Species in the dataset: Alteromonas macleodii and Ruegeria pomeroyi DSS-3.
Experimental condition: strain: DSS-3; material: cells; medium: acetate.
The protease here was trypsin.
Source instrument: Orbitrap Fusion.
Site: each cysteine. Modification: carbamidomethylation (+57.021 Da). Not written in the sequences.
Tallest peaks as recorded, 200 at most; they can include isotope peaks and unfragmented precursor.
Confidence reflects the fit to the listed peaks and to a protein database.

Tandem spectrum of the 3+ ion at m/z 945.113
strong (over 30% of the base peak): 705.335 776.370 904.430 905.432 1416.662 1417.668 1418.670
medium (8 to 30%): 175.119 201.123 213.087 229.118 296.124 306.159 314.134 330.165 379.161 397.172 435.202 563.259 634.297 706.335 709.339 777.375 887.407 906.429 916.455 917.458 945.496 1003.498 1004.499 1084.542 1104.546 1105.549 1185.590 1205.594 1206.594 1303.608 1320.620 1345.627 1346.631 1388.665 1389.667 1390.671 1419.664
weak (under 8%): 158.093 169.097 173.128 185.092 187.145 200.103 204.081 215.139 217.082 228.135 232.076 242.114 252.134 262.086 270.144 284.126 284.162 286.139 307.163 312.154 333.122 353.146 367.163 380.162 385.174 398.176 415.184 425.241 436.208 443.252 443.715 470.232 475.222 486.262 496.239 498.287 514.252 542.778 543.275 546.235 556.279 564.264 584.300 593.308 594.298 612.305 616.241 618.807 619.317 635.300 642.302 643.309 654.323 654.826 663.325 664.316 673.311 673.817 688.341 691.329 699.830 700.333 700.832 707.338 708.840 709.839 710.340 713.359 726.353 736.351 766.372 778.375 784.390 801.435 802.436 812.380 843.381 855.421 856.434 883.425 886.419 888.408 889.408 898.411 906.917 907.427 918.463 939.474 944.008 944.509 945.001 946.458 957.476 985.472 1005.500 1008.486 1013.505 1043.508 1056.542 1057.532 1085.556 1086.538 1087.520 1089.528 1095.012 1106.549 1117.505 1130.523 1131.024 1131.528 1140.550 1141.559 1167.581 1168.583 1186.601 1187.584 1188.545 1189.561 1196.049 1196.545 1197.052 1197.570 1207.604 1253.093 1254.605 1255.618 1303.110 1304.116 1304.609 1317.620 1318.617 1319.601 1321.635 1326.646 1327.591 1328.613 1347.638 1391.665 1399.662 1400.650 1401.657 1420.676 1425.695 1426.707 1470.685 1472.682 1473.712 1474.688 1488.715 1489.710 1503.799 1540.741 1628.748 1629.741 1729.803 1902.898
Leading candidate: VETLMARDPATCAPDTTVQAAAQEMR (0.99)
Share of listed intensity explained: 83%; Cleavages seen: 24 of 25; Protein match: Nucleotidyltransferase/CBS/cyclic nucleotide-binding domain protein (SPO1809, Q5LSF9); Location: 144-169; Organism: Ruegeria pomeroyi; Measured neutral mass: 2832.317 Da
Explained peaks: y1-NH3 at 158.093 | int. PA at 169.097 | y1 at 175.119 | int. DP-CO at 185.092 | int. TL-CO at 187.145 | int. QA at 200.103 | a2 at 201.123 | int. CA-CO at 204.081 | int. DP at 213.087 | int. TL at 215.139 | int. DT at 217.082 | int. VQ at 228.135 | b2 at 229.118 | int. CA at 232.076 | int. PAT-H2O at 252.134 | int. TC at 262.086 | int. PAT at 270.144 | int. DPA at 284.126 | int. PDT-H2O at 296.124 | y2 at 306.159 | y2 isotope at 307.163 | b3-H2O at 312.154 | int. PDT at 314.134 | b3 at 330.165 | int. ATC at 333.122 | int. DPAT at 385.174 | int. PDTT at 415.184 | b4-H2O at 425.241 | y3 at 435.202 | y3 isotope at 436.208 | b4 at 443.252 | y8-H2O++ at 443.715 | int. ETLM at 475.222 | int. PDTTV at 514.252 | b10++ at 542.778 | b10++ isotope at 543.275 | y4-NH3 at 546.235 | b5-H2O at 556.279 | y4 at 563.259 | y4 isotope at 564.264 | b11-H2O++ at 584.300 | y11-H2O++ at 594.298 | y5 at 634.297 | y5 isotope at 635.300 | b12-H2O++ at 664.316 | b12++ at 673.311 | b12++ isotope at 673.817 | b13-H2O++ at 699.830 | y6 at 705.335 | y6 isotope at 706.335 | y6 2nd isotope at 707.338 | b13++ at 708.840 | y13++ at 709.339 | y13++ isotope at 709.839 | y13++ 2nd isotope at 710.340 | y14-NH3++ at 736.351 | y7 at 776.370 | y7 isotope at 777.375 | y7 2nd isotope at 778.375 | b7 at 801.435 | b7 isotope at 802.436 | y8-H2O at 886.419 | y8-NH3 at 887.407 | y8-NH3 isotope at 888.408 | y8-NH3 2nd isotope at 889.408 | y8 at 904.430 | y8 isotope at 905.432 | y8 2nd isotope at 906.429 | b17-H2O++ at 906.917 | y8 3rd isotope at 907.427 | b8 at 916.455 | b8 isotope at 917.458 | b8 2nd isotope at 918.463 | y9 at 1003.498 | y9 isotope at 1004.499 | y9 2nd isotope at 1005.500 | b9 at 1013.505 | b10 at 1084.542 | y10-H2O at 1086.538 | y10-NH3 at 1087.520 | y20++ at 1095.012 | y10 at 1104.546 | y10 isotope at 1105.549 | y10 2nd isotope at 1106.549 | y21++ at 1130.523 | y21++ isotope at 1131.024 | y21++ 2nd isotope at 1131.528 | b11-H2O at 1167.581 | b11-H2O isotope at 1168.583 | b11 at 1185.590 | b11 isotope at 1186.601 | y11-H2O at 1187.584 | y22++ at 1196.049 | y22++ isotope at 1196.545 | y22++ 2nd isotope at 1197.052 | y11 at 1205.594 | y11 isotope at 1206.594 | y11 2nd isotope at 1207.604 | y24++ at 1303.110 | y24++ isotope at 1303.608 | y24++ 2nd isotope at 1304.116 | y24++ 3rd isotope at 1304.609 | a12 at 1317.620 | a12 isotope at 1318.617 | y12 at 1320.620 | y12 isotope at 1321.635 | b12 at 1345.627 | b12 isotope at 1346.631 | b12 2nd isotope at 1347.638 | a13 at 1388.665 | a13 isotope at 1389.667 | a13 2nd isotope at 1390.671 | a13 3rd isotope at 1391.665 | y13-H2O at 1399.662 | b13 at 1416.662 | y13 at 1417.668 | y13 isotope at 1418.670 | y13 2nd isotope at 1419.664 | y13 3rd isotope at 1420.676 | y14-H2O at 1470.685 | y14 at 1488.715 | y14 isotope at 1489.710 | b15 at 1628.748 | b15 isotope at 1629.741 | b16 at 1729.803